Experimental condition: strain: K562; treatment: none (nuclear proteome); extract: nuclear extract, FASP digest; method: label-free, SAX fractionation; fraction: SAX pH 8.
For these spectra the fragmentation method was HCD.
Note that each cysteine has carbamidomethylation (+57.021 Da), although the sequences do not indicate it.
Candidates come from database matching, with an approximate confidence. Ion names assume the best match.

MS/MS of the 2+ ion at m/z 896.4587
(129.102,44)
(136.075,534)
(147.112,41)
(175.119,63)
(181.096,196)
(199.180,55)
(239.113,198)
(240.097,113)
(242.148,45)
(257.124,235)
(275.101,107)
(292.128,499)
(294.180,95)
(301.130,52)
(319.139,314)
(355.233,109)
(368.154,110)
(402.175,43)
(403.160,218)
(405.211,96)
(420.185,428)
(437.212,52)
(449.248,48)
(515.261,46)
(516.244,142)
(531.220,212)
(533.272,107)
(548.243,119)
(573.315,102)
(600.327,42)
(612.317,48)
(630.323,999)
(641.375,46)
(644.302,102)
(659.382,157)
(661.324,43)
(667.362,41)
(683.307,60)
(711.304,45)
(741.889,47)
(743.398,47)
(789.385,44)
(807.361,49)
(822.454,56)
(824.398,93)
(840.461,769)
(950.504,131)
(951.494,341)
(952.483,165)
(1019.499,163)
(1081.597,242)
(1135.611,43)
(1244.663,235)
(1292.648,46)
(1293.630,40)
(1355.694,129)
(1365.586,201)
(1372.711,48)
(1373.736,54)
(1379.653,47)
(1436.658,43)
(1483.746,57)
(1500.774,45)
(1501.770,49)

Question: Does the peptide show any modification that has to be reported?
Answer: Negative.

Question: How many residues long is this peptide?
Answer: It contains 14 residues.

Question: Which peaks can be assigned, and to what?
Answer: 136.075 is Imm-Y | 239.113 is int(TH) | 242.148 is int(LQ) | 257.124 is int(QQ) | 275.101 is b2-NH3 | 292.128 is b2 | 301.130 is y2-H2O | 319.139 is y2 | 402.175 is b3-H2O | 403.160 is b3-NH3 | 405.211 is int(QYL) | 420.185 is b3 | 449.248 is int(PLTH) | 515.261 is y4-H2O | 531.220 is b4-NH3 | 533.272 is y4 | 548.243 is b4 | 612.317 is y5-H2O | 630.323 is y5 | 659.382 is int(PLPLTH) | 683.307 is a5 | 711.304 is b5 | 741.889 is y12-H2O 2+ | 743.398 is y6 | 807.361 is b6-NH3 | 822.454 is y7-H2O | 824.398 is b6 | 840.461 is y7 | 950.504 is y8-H2O | 951.494 is y8-NH3 | 1081.597 is y9 | 1244.663 is y10 | 1355.694 is b11-NH3 | 1372.711 is b11 | 1483.746 is y12-NH3 | 1500.774 is y12 | 1501.770 is y12 isotope

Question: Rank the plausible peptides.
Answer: {"YQQQYLQPLPLTHY": "very strong"}

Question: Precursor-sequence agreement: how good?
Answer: The calculated m/z is 896.4569, so the error is +2.1 ppm.

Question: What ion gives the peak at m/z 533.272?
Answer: m/z 533.272 is assigned as y4, that is, the last 4 residues (LTHY), charge 1+.